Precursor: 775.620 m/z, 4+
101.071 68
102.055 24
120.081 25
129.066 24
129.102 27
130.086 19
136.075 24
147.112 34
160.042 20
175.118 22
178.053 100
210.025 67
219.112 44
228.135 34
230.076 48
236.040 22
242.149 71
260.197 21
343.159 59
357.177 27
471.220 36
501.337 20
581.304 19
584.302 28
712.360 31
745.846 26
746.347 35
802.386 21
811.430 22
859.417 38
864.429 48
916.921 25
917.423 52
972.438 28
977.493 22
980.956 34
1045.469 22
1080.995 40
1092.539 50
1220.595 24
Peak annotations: 147.112 (y1 +K); 260.197 (y2 +I); 501.337 (y4 +QL); 745.846 (y12²⁺); 802.386 (y13²⁺ +L); 859.417 (y14²⁺ +N); 916.921 (y15²⁺ +D); 980.956 (y16²⁺ +Q); 1045.469 (y17²⁺ +E); 1080.995 (y18²⁺ +A); 230.076 (b2 +ND); 343.159 (b3 +L); 471.220 (b4 +Q); 584.302 (b5 +L); 712.360 (b6 +Q); 811.430 (b7 +V); 129.102 (y1-H2O); 130.086 (y1-NH3); 972.438 (y16-NH3²⁺); 357.177 (int(DLQ)); 101.071 (Imm-Q); 102.055 (Imm-E); 746.347 (y12²⁺ 13C); 917.423 (y15²⁺ 13C)
Interpretation: NDLQLQVQAEQDNLNDAEERC[+57.0215]DQLIK
Probability correct: 99%
Modified residues: carbamidomethylation on C21
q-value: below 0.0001
Residues whose order the peaks leave open: N1-D2, N15-D22, Q23-L24

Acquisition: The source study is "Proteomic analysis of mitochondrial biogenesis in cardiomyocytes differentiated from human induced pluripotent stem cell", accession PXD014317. Species in the dataset: Homo sapiens and Mus musculus. The proteins underwent trypsin digestion. Instrument | Q Exactive.